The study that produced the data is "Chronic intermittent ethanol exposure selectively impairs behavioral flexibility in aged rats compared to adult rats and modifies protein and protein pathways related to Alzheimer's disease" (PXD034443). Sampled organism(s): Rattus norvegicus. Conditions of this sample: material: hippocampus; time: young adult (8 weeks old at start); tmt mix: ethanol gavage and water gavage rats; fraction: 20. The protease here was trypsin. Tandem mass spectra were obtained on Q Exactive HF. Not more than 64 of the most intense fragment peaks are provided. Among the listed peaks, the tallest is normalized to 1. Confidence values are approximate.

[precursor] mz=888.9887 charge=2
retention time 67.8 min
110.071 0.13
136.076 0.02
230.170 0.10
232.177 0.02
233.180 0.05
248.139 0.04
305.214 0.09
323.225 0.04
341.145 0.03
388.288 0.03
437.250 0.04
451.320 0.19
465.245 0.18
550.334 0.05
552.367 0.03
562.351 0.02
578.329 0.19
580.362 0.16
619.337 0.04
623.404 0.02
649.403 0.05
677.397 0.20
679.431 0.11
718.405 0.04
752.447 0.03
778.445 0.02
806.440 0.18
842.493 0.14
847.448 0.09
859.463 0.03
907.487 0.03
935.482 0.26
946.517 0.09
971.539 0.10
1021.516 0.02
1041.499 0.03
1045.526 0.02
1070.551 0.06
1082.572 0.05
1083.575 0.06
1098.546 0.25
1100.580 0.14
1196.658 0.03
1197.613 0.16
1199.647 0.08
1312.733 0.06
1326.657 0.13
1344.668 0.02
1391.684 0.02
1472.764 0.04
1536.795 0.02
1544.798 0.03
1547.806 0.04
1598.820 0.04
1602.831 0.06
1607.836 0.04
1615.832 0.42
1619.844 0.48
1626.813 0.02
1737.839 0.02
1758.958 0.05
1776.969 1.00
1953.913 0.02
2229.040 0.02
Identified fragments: y1 +K(tmtpro) (451.320) | y2 +E (580.362) | y3 +V (679.431) | y4 +Y (842.493) | y5 +E (971.539) | y6 +E (1100.580) | y7 +V (1199.647) | y8 +L (1312.733) | b1 +(tmtpro)-C(cam) (465.245) | b2 +L (578.329) | b3 +V (677.397) | b4 +E (806.440) | b5 +E (935.482) | b6 +Y (1098.546) | b7 +V (1197.613) | b8 +E (1326.657) | y2-H2O (562.351) | y6-H2O (1082.572) | a1 (437.250) | a2 (550.334) | a3 (649.403) | a4 (778.445) | a5 (907.487) | a6 (1070.551) | prec (1776.969) | immonium Y (136.076) | intact tag (305.214) | y6-H2O isotope (1083.575)
Best candidate: (tmtpro)-C(cam)LVEEYVEK(tmtpro)
Probability: 99%
Modifications: a TMTpro tag on the N-terminus, carbamidomethylation on C1 and a TMTpro tag on K9; Molecular formula: C67[13C]14H131N13[15N]4O24S; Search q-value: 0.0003; Precursor neutral mass: 1775.963 Da; Stretches of unproven order: none